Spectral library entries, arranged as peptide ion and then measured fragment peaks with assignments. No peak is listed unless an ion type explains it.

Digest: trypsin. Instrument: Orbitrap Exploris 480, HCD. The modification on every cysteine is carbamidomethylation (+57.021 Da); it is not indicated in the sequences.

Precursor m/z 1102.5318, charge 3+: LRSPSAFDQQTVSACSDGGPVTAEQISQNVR
1145.590		1000 "y10"
603.320		979 "y5"
1044.542		700 "y9"
1330.674		570 "b12"
973.506		527 "y8"
1341.708		519 "y12"
844.462		389 "y7"
716.407		359 "y6"
874.442		302 "b8"
175.119		249 "y1"
1455.746		239 "y14"
1130.559		237 "b10"
671.359		226 "y12²⁺"
1657.825		213 "y16"
388.231		197 "y3"
1488.743		189 "b14"
516.288		185 "y4"
1231.601		184 "b11"
1002.502		182 "b9"
759.417		173 "b7"
1975.896		156 "y19"
1964.858		151 "b19"
1417.695		137 "b13"
1398.725		135 "y13"
1817.858		128 "y17"
612.349		128 "b6"
607.299		114 "b11-H2O²⁺"
274.187		107 "y2"
1244.671		100 "y11"
1850.840		98 "b17"
270.191		98 "b2"
1648.765		93 "b15"
253.166		91 "b2-NH3"
1570.780		89 "y15"
700.356		88 "b13-H2O²⁺"
Estimated confidence: very strong, 99%

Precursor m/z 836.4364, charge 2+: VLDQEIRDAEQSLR
672.845		1000 "y11²⁺"
175.119		493 "y1"
703.370		407 "y6"
969.502		381 "b8"
827.935		349 "p-NH3²⁺"
503.294		310 "y4"
1169.582		287 "b10"
818.396		233 "y7"
544.292		219 "y9²⁺"
827.424		199 "p-H2O²⁺"
1497.761		190 "b13"
185.164		171 "a2"
957.475		120 "y8-NH3"
1442.689		110 "y12-NH3"
1070.554		105 "y9-NH3"
1297.631		91 "b11"
730.358		91 "y12²⁺"
1384.677		83 "b12"
213.159		74 "b2"
649.331		74 "b11²⁺"
854.469		62 "b7"
Estimated confidence: very strong, 99%

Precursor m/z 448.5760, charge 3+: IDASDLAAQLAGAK
658.388		1000 "y7"
502.213		821 "b5"
587.358		697 "y6"
346.210		691 "y4"
129.102		647 "y1-H2O"
459.294		634 "y5"
229.119		475 "b2"
275.171		452 "y3"
147.113		434 "y1"
570.327		371 "y6-NH3"
201.123		366 "a2"
615.300		340 "b6"
729.432		318 "y8"
101.071		296 "Q immonium"
200.103		284 "internal-AQ"
130.086		258 "y1-NH3"
159.077		226 "internal-AS"
484.205		193 "b5-H2O"
274.102		192 "internal-DAS"
Estimated confidence: very strong, 99%

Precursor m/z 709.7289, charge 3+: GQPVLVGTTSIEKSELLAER
971.545		1000 "y18²⁺"
873.486		884 "y16²⁺"
186.087		804 "b2"
817.443		637 "y7"
169.133		631 "internal-PV-CO"
197.128		627 "internal-PV"
767.409		599 "y14²⁺"
816.942		557 "y15²⁺"
169.061		492 "b2-NH3"
310.212		409 "internal-PVL"
923.019		192 "y17²⁺"
1533.810		180 "y14"
1074.577		168 "y9"
409.280		137 "internal-PVLV"
185.165		136 "internal-VL-CO"
648.034		136 "y18³⁺"
213.160		134 "internal-VL"
945.532		121 "y8"
175.119		114 "y1"
738.899		103 "y13²⁺"
1274.691		96 "y11"
1375.741		88 "y12"
1187.668		79 "y10"
601.368		75 "y5"
Estimated confidence: very strong, 99%